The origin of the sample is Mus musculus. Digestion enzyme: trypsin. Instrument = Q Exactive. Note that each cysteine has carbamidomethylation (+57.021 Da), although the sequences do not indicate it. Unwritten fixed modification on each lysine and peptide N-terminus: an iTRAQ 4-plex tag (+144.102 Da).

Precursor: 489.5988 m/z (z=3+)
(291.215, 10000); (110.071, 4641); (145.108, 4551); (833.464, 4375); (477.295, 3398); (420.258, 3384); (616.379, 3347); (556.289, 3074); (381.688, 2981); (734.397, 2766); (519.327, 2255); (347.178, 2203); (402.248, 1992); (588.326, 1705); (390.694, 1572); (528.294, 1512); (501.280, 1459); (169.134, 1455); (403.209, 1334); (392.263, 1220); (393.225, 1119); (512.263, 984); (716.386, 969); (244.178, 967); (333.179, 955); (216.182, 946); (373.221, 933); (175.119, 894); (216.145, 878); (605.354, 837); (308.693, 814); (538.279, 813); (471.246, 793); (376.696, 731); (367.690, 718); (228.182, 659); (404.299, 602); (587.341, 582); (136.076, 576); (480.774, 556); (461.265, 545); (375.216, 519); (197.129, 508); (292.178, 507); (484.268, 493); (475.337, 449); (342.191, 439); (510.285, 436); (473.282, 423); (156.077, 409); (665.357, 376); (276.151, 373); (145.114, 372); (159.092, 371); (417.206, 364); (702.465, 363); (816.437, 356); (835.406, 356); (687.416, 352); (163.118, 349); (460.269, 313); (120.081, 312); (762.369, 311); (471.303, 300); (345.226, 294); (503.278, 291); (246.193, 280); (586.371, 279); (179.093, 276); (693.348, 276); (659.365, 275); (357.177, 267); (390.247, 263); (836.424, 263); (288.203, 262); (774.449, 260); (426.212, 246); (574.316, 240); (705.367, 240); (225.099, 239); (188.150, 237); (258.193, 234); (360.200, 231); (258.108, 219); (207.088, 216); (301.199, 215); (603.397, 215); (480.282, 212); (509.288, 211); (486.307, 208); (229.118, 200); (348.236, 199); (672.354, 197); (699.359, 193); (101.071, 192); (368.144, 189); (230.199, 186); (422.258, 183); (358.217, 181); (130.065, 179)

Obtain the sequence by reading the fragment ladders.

The neutral mass of the precursor (m/z 489.5988, 3+) is 1465.775 Da.

For the y series, read from the C-terminus and start from water plus a proton (19.018):
y1 291.215: +272.197 = K(+144.10)
y2 420.258: +129.043 = E
y3 519.327: +99.069 = V
y4 616.379: +97.052 = P
y5 687.416: +71.037 = A
y6 774.449: +87.033 = S
From: last y ion; to: whole peptide (MH+); difference: 692.33 = a gap, left open

Starting from a proton (1.007), the b series reads from the N-terminus:
b1 292.178: +291.171 = F with the terminal +144.10
b2 393.225: +101.047 = T
b3 556.289: +163.064 = Y
b4 693.348: +137.059 = H

The matching peptide is FTYHSAPVEK; 1465.781 Da is its calculated mass.

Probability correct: 99%
What each peak is:
291.215 → y1
420.258 → y2
519.327 → y3
616.379 → y4
308.693 → y4^2
687.416 → y5
774.449 → y6
292.178 → b1
393.225 → b2
556.289 → b3
693.348 → b4
347.178 → b4^2
390.694 → b5^2
426.212 → b6^2
402.248 → y2-H2O
375.216 → b2-H2O
538.279 → b3-H2O
762.369 → b5-H2O
381.688 → b5-H2O^2
417.206 → b6-H2O^2
528.294 → a3
665.357 → a4
169.134 → int(PV-CO)
197.129 → int(PV)
207.088 → int(HS-H2O)
225.099 → int(HS)
229.118 → int(VE)
110.071 → Imm-H
120.081 → Imm-F
136.076 → Imm-Y
145.108 → whole tag